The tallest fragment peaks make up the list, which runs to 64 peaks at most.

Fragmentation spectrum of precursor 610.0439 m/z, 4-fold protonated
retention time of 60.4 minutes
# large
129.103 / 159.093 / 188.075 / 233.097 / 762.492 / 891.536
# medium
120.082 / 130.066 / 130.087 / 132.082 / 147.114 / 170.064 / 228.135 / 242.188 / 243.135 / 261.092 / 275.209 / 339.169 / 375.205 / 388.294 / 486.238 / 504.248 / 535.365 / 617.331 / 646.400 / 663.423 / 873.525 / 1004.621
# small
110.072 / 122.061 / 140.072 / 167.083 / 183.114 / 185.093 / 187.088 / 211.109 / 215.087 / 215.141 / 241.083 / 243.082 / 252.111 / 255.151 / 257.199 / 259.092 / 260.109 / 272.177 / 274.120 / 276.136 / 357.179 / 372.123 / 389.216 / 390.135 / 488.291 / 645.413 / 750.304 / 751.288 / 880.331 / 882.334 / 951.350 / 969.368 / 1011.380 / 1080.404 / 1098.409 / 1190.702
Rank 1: MEEMQQHN[Deamidated]MSWIEVQFLKK
Conf.: 30%
Not ruled out: MEEMQQHNMSWIEVQFLKK picked at isotope +1, 30%; MEEMQQ[Deamidated]HNMSWIEVQFLKK, 20%; MEEMQ[Deamidated]QHNMSWIEVQFLKK, 20%
Protein: E3 ubiquitin-protein ligase ARIH1 (ARIH1, Q9Y4X5)
Protein positions: 442-460
Protein's organism: Homo sapiens
Observed mass: 2436.146 Da
Annotation, assuming the first: y1 +K at 147.114 | y2 +K at 275.209 | y3 +L at 388.294 | y4 +F at 535.365 | y5 +Q at 663.423 | y6 +V at 762.492 | y7 +E at 891.536 | y8 +I at 1004.621 | y9 +W at 1190.702 | b2 +ME at 261.092 | b3 +E at 390.135 | y1-H2O at 129.103 | y1-NH3 at 130.087 | y2-H2O at 257.199 | y5-NH3 at 646.400 | y7-H2O at 873.525 | b2-H2O at 243.082 | b3-H2O at 372.123 | b8-H2O at 1011.380 | a2 at 233.097 | int. IE-CO at 215.141 | int. VQ at 228.135 | int. EE-H2O at 241.083 | int. LK at 242.188 | int. IE at 243.135 | int. EE at 259.092 | int. MQ at 260.109 | int. SW at 274.120 | int. QF at 276.136 | int. EVQ-H2O at 339.169 | int. EVQ at 357.179 | int. VQF at 375.205 | int. VQFL at 488.291 | int. EVQF at 504.248 | imm H at 110.072 | imm F at 120.082 | imm W at 159.093

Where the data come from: The sample is from Homo sapiens. The enzyme used for digestion was trypsin. Fragmentation mode: HCD.